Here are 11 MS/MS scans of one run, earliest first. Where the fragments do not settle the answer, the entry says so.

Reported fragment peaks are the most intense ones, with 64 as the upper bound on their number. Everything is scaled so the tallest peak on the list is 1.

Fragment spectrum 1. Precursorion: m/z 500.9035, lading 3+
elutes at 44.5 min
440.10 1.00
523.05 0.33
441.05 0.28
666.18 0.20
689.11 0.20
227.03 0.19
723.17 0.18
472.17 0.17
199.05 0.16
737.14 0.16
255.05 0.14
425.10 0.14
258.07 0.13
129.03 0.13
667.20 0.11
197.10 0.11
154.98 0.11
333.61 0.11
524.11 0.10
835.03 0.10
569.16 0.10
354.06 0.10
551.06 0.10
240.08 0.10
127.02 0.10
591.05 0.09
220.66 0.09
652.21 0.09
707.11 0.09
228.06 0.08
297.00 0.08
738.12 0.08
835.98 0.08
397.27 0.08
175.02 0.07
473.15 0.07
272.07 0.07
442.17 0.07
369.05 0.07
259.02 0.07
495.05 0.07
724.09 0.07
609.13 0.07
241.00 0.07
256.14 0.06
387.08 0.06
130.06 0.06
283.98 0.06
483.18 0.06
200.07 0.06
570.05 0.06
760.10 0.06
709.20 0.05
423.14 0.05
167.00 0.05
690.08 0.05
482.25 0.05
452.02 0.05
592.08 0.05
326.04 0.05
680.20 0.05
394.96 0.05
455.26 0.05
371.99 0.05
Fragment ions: y4 440.10 | b5 523.05 | y6 666.18 | b7-H2O 689.11 | y7 723.17 | b9-H3PO4 737.14 | y2-NH3 255.05 | b5-H3PO4 425.10 | a1 129.03 | y6 M+1 667.20 | y6^2 333.61 | b5 M+1 524.11 | y5 569.16 | b4-H3PO4 or b7^2 354.06 | y5-H2O 551.06 | y4^2 220.66 | b7 707.11 | b3-H3PO4 297.00 | b9-H3PO4 M+1 738.12 | y1 175.02 | y2 272.07 | b9-H3PO4^2 369.05 | y7 M+1 724.09 | b7-H3PO4 609.13 | b11-H3PO4^2 482.25 | b4 452.02 | y3-NH3 326.04 | b8-H3PO4 680.20 | b3 394.96
Best hit: RAS[+79.9663]GAPSAGPEPAPR [probable, 95%]
Elemental formula: C59H98N21O23P
Mass error: +0.3 ppm
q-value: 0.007

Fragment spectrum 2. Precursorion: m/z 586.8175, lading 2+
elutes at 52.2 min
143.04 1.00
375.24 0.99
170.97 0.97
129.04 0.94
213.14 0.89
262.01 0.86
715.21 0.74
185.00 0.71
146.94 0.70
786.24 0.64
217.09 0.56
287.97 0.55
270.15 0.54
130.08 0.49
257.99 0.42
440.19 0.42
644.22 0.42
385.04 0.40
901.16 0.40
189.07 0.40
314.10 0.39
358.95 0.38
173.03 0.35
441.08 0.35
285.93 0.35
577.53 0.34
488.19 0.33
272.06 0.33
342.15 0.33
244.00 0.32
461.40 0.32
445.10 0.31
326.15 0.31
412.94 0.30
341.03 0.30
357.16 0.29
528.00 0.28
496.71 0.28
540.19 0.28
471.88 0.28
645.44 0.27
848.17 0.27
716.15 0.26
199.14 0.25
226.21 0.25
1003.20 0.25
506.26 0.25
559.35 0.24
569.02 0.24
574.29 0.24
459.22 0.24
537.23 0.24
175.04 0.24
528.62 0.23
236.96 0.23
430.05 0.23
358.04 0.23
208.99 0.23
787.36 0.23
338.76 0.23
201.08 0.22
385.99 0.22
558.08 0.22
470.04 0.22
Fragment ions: a2 143.04 | b2 170.97 | y1-H2O 129.04 | y1 146.94 | y9 901.16 | precursor-H2O^2 577.53 | b3 272.06 | a3 244.00 | y4 445.10 | b6 528.00 | y5 574.29 | y11^2 537.23
Best hit: VATNAAAQ[+0.9840]NAIK [possible, 55%] or VATNAAAQN[+0.9840]AIK [unlikely, 25%] or VATN[+0.9840]AAAQNAIK [unlikely, 15%]

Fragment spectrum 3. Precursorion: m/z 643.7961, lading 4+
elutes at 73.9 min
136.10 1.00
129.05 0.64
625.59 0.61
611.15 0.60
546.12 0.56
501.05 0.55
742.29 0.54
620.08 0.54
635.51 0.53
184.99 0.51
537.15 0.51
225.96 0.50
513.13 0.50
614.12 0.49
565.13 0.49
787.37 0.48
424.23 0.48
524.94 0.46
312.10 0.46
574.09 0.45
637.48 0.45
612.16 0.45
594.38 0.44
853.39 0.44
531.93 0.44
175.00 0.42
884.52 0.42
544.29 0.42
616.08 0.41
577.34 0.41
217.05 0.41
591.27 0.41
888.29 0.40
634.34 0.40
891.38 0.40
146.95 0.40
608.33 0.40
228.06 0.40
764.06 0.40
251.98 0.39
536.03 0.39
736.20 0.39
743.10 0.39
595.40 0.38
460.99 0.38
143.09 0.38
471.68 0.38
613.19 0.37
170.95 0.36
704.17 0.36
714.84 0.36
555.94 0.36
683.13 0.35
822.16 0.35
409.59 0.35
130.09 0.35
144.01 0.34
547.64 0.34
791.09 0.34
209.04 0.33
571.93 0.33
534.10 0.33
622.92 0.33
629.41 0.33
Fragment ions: y4 565.13 | b2 217.05 | y7 888.29 | y1 146.95
Best hit: ESMDTINHASQLVEQAHDM[+15.9949]RDK selected as M+1 [confident, 99%]
Elemental formula: C103H167N33O40S2
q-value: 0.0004

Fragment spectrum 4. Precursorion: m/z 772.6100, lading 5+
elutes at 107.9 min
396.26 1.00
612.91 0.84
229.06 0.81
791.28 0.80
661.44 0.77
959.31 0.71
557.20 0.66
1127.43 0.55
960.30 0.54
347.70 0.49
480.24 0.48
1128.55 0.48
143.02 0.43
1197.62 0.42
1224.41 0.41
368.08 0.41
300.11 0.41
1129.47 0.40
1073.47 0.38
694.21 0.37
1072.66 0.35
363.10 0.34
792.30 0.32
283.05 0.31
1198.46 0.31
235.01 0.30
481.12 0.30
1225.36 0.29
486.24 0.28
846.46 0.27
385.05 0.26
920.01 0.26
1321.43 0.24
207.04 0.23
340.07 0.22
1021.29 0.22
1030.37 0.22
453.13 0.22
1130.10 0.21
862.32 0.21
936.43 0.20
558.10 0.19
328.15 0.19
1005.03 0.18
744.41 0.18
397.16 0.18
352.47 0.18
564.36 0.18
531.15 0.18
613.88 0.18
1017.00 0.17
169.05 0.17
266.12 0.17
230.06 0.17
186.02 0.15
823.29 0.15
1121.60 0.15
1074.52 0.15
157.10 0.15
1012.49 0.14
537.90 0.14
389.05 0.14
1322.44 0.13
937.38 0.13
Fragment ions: y7^2 396.26 | y12^2 612.91 | b3 229.06 | y7 791.28 | y13^2 661.44 | y9 959.31 | y5 557.20 | y11 1127.43 | y9 M+1 960.30 | y6^2 347.70 | y9^2 480.24 | y11 M+1 1128.55 | y22^2 1197.62 | y12 1224.41 | y3-NH3 or b5-NH3 368.08 | y6 694.21 | y20^2 1072.66 | y7 M+1 792.30 | y12 M+1 1225.36 | y4 486.24 | y3 or b5 385.05 | y13 1321.43 | y10 1030.37 | y8 862.32 | y5 M+1 558.10 | y29^3 1005.03 | y11^2 564.36 | y10-H2O 1012.49 | y13 M+1 1322.44
Best hit: GGNVGINSFGFGGSN[+0.9840]VHIILRPNTQPPPAPAPHATLPR [unlikely, 35%] or GGNVGINSFGFGGSNVHIILRPN[+0.9840]TQPPPAPAPHATLPR [unlikely, 25%] or GGNVGINSFGFGGSNVHIILR[+0.9840]PNTQPPPAPAPHATLPR [unlikely, 20%] or GGNVGINSFGFGGSNVHIILRPNTQ[+0.9840]PPPAPAPHATLPR [unlikely, 5%] or something else [unlikely, 15%]

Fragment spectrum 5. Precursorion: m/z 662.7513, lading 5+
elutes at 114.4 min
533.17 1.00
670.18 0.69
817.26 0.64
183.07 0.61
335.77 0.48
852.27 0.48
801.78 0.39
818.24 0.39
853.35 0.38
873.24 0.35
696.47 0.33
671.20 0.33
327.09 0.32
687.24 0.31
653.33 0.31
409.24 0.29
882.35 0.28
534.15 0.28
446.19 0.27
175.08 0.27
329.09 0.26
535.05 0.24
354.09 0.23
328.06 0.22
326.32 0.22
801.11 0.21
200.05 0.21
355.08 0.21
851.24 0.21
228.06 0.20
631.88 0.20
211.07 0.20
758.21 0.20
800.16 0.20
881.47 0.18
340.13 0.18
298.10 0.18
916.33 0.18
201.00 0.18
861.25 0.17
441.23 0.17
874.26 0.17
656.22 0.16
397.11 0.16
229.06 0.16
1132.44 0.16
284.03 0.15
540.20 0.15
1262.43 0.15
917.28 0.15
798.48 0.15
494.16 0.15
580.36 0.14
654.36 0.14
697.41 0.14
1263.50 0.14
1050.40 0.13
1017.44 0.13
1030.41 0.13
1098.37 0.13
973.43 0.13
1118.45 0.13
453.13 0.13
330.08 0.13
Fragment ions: y5 533.17 | y6 670.18 | y7 817.26 | y6^2 335.77 | y15^2 801.78 | y7 M+1 818.24 | y13^2 696.47 | y6 M+1 671.20 | y7^2 409.24 | y5 M+1 534.15 | y4 446.19 | y1 175.08 | y12^2 631.88 | b2-H2O 211.07 | b3-H2O 298.10 | y8 916.33 | b4-H2O 397.11 | y12 1262.43 | y16^3 580.36 | y12 M+1 1263.50 | y9 1017.44 | y10 1118.45
Best hit: LN[+0.9840]SVQSSERPLFLVHPIEGSTTVFHSLASR [unlikely, 25%] or LNSVQSSER[+0.9840]PLFLVHPIEGSTTVFHSLASR [unlikely, 5%] or something else [likely, 70%]

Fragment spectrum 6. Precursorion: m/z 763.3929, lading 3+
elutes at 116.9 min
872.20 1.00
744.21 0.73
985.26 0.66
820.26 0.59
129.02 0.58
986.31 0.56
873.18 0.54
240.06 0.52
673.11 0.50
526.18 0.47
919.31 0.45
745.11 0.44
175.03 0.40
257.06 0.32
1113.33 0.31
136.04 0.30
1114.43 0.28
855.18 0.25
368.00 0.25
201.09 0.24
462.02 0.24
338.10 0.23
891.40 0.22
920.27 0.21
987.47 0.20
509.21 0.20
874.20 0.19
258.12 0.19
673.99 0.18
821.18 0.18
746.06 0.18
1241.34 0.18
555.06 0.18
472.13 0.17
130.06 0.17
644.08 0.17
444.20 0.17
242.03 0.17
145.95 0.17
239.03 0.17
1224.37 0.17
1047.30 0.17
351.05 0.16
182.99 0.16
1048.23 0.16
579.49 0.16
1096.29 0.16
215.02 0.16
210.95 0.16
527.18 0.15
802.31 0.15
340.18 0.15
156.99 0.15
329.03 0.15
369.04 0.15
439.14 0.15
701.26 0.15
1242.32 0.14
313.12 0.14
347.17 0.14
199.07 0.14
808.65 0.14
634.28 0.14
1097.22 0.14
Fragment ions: y7 872.20 | y6 744.21 | y8 985.26 | b8 820.26 | y7 M+1 873.18 | y5 673.11 | y4 526.18 | b9 919.31 | y6 M+1 745.11 | y1 175.03 | y9 1113.33 | immonium Y 136.04 | y7-NH3 855.18 | b4 462.02 | y2 338.10 | b9 M+1 920.27 | y5 M+1 673.99 | b8 M+1 821.18 | y10 1241.34 | b10 1047.30 | y9-NH3 1096.29 | y4 M+1 527.18 | b8-H2O 802.31 | y1-H2O 156.99 | b3-H2O 329.03 | y3 439.14 | y10 M+1 1242.32 | b3 347.17 | b15^2 808.65 | y9-NH3 M+1 1097.22
Best hit: KFAN[+0.9840]SLTGVQQQLQAFSTYR [probable, 90%]
Elemental formula: C102H158N28O32
Mass error: -1.2 ppm
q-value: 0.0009

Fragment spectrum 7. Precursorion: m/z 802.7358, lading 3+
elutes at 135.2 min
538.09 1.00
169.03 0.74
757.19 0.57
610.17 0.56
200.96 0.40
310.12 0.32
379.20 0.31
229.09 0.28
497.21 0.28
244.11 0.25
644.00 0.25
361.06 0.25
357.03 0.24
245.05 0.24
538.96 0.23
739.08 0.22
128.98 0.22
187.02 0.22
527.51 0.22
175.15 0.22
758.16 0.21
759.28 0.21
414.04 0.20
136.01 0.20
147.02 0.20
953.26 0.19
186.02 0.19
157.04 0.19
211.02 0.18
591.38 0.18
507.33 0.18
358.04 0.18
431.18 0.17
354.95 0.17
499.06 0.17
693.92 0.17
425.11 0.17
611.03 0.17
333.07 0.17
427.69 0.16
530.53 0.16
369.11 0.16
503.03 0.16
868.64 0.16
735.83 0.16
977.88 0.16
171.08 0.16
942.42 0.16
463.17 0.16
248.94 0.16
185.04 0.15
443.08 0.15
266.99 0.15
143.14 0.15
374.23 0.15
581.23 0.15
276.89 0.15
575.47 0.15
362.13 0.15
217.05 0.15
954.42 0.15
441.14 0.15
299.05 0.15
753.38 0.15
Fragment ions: y4 538.09 | b6 757.19 | b5 610.17 | y2 310.12 | b6^2 379.20 | y4 M+1 538.96 | y1-H2O 128.98 | b6 M+1 758.16 | immonium Y 136.01 | y1 147.02 | b8 953.26 | b5 M+1 611.03 | b7^2 427.69 | b4^2 or b2-H2O 248.94 | b2 266.99 | b8 M+1 954.42 | y3 441.14
Best hit: HETEIM[+15.9949]PVFQGLNELIPMYK selected as M+1 [confident, 99%]
Elemental formula: C109H169N25O32S2
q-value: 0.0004

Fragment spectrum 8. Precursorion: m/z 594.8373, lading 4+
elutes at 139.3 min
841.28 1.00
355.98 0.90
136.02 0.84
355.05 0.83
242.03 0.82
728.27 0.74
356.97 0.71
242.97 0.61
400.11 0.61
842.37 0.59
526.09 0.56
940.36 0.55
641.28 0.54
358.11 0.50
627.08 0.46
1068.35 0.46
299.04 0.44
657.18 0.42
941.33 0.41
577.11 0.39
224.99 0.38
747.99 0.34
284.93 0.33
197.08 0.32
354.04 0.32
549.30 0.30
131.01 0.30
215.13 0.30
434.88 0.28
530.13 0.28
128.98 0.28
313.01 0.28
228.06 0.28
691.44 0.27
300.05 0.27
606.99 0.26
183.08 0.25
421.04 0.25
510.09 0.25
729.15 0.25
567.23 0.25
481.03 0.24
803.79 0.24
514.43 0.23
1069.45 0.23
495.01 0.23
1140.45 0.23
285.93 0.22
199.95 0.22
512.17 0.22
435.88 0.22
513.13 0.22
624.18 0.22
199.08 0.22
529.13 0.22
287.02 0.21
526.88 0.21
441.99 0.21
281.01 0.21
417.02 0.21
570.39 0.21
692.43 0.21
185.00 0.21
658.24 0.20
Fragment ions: y7 841.28 | b3 355.05 | b2 242.03 | y6 728.27 | y3 400.11 | y7 M+1 842.37 | y8 940.36 | b6 641.28 | y11^2 627.08 | y9 or y19^2 1068.35 | y5 657.18 | y8 M+1 941.33 | b2-NH3 224.99 | y13^2 747.99 | y1-H2O 128.98 | y12^2 691.44 | y7^2 421.04 | b5-NH3 510.09 | y6 M+1 729.15 | y4-NH3 512.17 | b6-NH3 624.18 | y4 529.13 | y10^2 570.39 | y5 M+1 658.24
Best hit: LQLN[+0.9840]GNLQLELAQVLAQERPK [likely, 70%] or LQLNGN[+0.9840]LQLELAQVLAQERPK [unlikely, 20%] or something else [unlikely, 10%]

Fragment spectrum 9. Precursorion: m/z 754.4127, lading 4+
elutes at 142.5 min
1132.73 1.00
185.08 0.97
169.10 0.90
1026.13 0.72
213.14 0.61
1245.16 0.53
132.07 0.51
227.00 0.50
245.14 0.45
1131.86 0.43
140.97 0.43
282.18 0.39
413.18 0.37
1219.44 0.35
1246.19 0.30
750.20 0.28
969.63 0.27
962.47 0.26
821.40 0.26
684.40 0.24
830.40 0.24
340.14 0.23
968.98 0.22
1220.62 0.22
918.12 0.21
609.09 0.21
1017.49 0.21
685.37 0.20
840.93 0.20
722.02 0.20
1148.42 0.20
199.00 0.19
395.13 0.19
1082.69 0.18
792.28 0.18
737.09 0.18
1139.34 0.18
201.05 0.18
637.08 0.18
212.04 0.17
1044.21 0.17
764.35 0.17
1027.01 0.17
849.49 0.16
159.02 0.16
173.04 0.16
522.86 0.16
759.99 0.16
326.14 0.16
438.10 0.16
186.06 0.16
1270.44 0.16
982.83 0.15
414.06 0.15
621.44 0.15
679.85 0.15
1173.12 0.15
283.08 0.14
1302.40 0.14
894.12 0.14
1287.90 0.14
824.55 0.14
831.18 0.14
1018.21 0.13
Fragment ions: a2 185.08 | b2 213.14 | y22^2 or b22^2 1245.16 | y1 132.07 | y2-H2O 227.00 | y2 245.14 | b20^2 1131.86 | y4 or b4 413.18 | precursor-H2O^4 750.20 | b9 962.47 | a8 821.40 | y22^3 or b22^3 830.40 | b18-H2O^2 1017.49 | b15^2 or y15-H2O^2 840.93 | b10 1148.42 | b4-H2O or y4-H2O 395.13 | immonium W 159.02 | b3 326.14 | b17^2 982.83
Best hit: VLLSLEHGLWAPNLHFHSPNPEIPALL [confident, 99%]
Elemental formula: C143H216N36O36
Mass error: +1.3 ppm

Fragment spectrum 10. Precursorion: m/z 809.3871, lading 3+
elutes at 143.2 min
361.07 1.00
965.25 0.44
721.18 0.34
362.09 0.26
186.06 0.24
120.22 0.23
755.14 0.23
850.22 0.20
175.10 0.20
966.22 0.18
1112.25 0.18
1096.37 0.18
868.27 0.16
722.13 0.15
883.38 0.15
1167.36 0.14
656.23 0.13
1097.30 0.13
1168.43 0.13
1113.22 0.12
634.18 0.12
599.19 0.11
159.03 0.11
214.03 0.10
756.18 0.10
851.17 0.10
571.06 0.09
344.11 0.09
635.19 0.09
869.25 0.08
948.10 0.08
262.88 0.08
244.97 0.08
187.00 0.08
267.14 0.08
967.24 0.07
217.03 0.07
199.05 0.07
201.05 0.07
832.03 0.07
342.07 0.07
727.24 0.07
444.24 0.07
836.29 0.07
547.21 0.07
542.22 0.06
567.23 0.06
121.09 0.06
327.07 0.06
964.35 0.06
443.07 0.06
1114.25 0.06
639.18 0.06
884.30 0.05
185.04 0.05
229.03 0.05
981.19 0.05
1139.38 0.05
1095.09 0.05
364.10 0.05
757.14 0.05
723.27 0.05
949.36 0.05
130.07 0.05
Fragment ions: y2 361.07 | y8 965.25 | y6 721.18 | y2 M+1 362.09 | a2 186.06 | b7 755.14 | y7 850.22 | y1 175.10 | y8 M+1 966.22 | y9 1112.25 | b10 1096.37 | b8 868.27 | y6 M+1 722.13 | b11 1167.36 | b6 656.23 | b10 M+1 1097.30 | y9 M+1 1113.22 | y5 634.18 | b5 599.19 | immonium W 159.03 | b2 214.03 | b7 M+1 756.18 | y7 M+1 851.17 | y2-NH3 344.11 | b8 M+1 869.25 | a7 727.24 | y14^2 836.29 | y4 547.21 | b9-NH3 964.35 | b6-NH3 639.18
Best hit: NVTFHGVLLDAFFN[+0.9840]ESSADWR [probable, 95%]
Elemental formula: C111H156N28O34
Mass error: +2.3 ppm

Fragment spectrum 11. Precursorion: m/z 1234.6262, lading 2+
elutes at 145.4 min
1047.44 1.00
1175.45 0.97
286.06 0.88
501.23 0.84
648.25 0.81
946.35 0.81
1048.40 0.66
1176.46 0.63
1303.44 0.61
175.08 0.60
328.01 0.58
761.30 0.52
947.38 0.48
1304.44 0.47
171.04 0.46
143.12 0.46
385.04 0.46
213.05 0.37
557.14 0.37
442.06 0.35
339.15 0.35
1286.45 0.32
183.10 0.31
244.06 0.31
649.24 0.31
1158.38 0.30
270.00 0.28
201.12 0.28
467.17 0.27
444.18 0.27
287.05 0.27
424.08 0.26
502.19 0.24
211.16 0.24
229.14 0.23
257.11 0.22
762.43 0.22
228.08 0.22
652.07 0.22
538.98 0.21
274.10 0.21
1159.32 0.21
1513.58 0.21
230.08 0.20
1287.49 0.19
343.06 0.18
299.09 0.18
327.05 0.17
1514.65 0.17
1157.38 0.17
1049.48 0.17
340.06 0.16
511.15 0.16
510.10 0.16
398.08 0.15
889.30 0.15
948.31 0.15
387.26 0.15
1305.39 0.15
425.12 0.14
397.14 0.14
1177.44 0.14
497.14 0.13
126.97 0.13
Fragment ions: y10 1047.44 | y11 1175.45 | b3 286.06 | y5 501.23 | y6 648.25 | y9 946.35 | y10 M+1 1048.40 | y11 M+1 1176.46 | y12 1303.44 | y1 175.08 | y7 761.30 | y9 M+1 947.38 | y12 M+1 1304.44 | b2 171.04 | a2 143.12 | y6 M+1 649.24 | y4 444.18 | y5 M+1 502.19 | y2-NH3 257.11 | y7 M+1 762.43 | y2 274.10 | y14 1513.58 | y14 M+1 1514.65 | y11-H2O 1157.38 | y8 889.30 | y3 387.26 | b5-NH3 497.14
Best hit: GLDLN[+0.9840]GGPDDPLQQTGQLFGGLVR [possible, 40%] or something else [possible, 60%]

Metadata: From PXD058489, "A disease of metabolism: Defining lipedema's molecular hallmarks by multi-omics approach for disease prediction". The sample was sourced from Homo sapiens. Sample conditions: run type: fraction series; material: subcutaneous adipose tissue; fraction: gel slice 1. The protease here was trypsin. Instrument = Orbitrap Fusion Lumos. The fragment scans are low resolution (about ±0.5 m/z).